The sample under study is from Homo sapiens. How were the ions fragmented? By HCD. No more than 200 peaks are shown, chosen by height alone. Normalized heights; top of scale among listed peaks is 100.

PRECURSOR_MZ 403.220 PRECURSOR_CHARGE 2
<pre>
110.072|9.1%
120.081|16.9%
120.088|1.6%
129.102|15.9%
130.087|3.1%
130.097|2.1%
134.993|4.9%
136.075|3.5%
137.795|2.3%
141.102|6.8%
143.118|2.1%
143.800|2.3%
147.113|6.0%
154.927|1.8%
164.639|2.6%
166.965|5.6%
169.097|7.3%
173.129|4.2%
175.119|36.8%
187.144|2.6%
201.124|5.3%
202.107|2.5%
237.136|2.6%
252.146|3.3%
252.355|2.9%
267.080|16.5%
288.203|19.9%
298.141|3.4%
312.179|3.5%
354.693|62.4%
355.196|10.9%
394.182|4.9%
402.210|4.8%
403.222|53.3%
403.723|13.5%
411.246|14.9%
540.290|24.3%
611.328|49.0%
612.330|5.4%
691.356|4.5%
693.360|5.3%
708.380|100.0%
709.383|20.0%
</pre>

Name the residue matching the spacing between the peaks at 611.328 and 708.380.
With a residue mass of 97.053, proline (P) matches the gap of 97.052.

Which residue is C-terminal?
Arginine, R.

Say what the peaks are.
175.119 (y1 +R), 312.179 (y2 +H), 411.246 (y3 +V), 540.290 (y4 +E), 611.328 (y5 +A), 708.380 (y6 +P), 354.693 (y6++), 691.356 (y6-NH3), 403.222 (precursor++), 141.102 (int. PA-CO), 169.097 (int. PA), 237.136 (int. VH), 298.141 (int. PAE), 110.072 (imm. H), 355.196 (y6++ iso1), 403.723 (precursor++ iso1), 612.330 (y5 iso1), 709.383 (y6 iso1)

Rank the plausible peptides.
PPAEVHR
How sure: confident
Alternatives: nothing close